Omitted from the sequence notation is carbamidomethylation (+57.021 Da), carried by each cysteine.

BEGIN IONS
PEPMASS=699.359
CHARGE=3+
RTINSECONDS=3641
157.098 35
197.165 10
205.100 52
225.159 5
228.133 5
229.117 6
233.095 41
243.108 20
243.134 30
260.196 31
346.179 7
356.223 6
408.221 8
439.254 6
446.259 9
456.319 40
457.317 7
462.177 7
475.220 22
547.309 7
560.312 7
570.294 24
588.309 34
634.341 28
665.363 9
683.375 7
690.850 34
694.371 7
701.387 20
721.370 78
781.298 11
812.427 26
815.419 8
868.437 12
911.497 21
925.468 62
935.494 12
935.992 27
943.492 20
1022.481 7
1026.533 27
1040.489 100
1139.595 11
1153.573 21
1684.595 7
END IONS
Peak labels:
260.196: y2 +IK
446.259: y4 +AD
547.309: y5 +T
634.341: y6 +S
721.370: y7 +S
868.437: y8 +F
925.468: y9 +G
1040.489: y10 +D
1153.573: y11 +L
233.095: b2 +TM
346.179: b3 +L
475.220: b4 +E
588.309: b5 +L
701.387: b6 +L
943.492: b8 +NQ
1022.481: y10-H2O
570.294: b5-H2O
683.375: b6-H2O
205.100: a2
560.312: a5
228.133: int(LN)
229.117: int(LD)
243.108: int(NQ)
243.134: int(LE)
Candidate: TMLELLNQLDGFSSTADIK
Certainty: very high
Also possible: -
Modifications: none
Chemical formula: C91H150N22O32S
Matched intensity: 67%
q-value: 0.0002
Stretches of unproven order: T1-M2, N7-Q8, A16-D17, I18-K19

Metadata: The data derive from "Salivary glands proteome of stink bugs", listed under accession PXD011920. Recorded for this sample: material: salivary glands (mature females); extract: soluble protein, trypsin digest. Proteins were subjected to digestion with trypsin. Instrument for these spectra: Q Exactive Plus.